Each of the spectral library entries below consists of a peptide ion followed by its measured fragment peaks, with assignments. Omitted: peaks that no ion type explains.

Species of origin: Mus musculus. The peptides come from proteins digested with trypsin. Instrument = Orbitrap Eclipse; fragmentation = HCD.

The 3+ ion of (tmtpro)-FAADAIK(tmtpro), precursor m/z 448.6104
* m/z:120.081; int:24; annotation:imm(F)
* m/z:143.081; int:10; annotation:internal AA
* m/z:159.076; int:19; annotation:internal AD-CO
* m/z:187.071; int:28; annotation:internal AD
* m/z:258.108; int:15; annotation:internal AAD
* m/z:305.214; int:126; annotation:cleaved tag
* m/z:424.288; int:96; annotation:a(1)
* m/z:434.293; int:15; annotation:y(1)-NH3
* m/z:451.319; int:999; annotation:y(1)
* m/z:452.283; int:376; annotation:b(1)
* m/z:495.325; int:28; annotation:a(2)
* m/z:523.319; int:275; annotation:b(2)
* m/z:564.403; int:111; annotation:y(2)
* m/z:566.362; int:20; annotation:a(3)
* m/z:594.357; int:132; annotation:b(3)
* m/z:635.440; int:18; annotation:y(3)
* m/z:709.383; int:553; annotation:b(4)
* m/z:752.425; int:25; annotation:a(5)
* m/z:780.420; int:132; annotation:b(5)
Posterior probability: 99%

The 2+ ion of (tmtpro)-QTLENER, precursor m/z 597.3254
* m/z:112.087; int:90; annotation:imm(R-NH3)
* m/z:158.092; int:219; annotation:y(1)-NH3
* m/z:175.119; int:999; annotation:y(1)
* m/z:287.135; int:90; annotation:y(2)-NH3
* m/z:304.162; int:159; annotation:y(2)
* m/z:305.215; int:112; annotation:cleaved tag
* m/z:344.182; int:39; annotation:internal TLE
* m/z:355.125; int:52; annotation:internal ENE-H2O
* m/z:357.176; int:52; annotation:internal LEN
* m/z:373.136; int:41; annotation:internal ENE
* m/z:401.178; int:356; annotation:y(3)-NH3
* m/z:405.278; int:78; annotation:a(1)
* m/z:418.204; int:545; annotation:y(3)
* m/z:433.273; int:408; annotation:b(1)
* m/z:506.326; int:51; annotation:a(2)
* m/z:516.310; int:126; annotation:b(2)-H2O
* m/z:530.221; int:41; annotation:y(4)-NH3
* m/z:534.321; int:413; annotation:b(2)
* m/z:547.248; int:96; annotation:y(4)
* m/z:619.410; int:85; annotation:a(3)
* m/z:629.393; int:36; annotation:b(3)-H2O
* m/z:643.305; int:38; annotation:y(5)-NH3
* m/z:647.405; int:205; annotation:b(3)
* m/z:660.332; int:192; annotation:y(5)
* m/z:743.368; int:49; annotation:y(6)-H2O
* m/z:744.353; int:37; annotation:y(6)-NH3
* m/z:748.453; int:55; annotation:a(4)
* m/z:761.379; int:367; annotation:y(6)
* m/z:776.447; int:173; annotation:b(4)
* m/z:890.489; int:57; annotation:b(5)
Posterior probability: 99%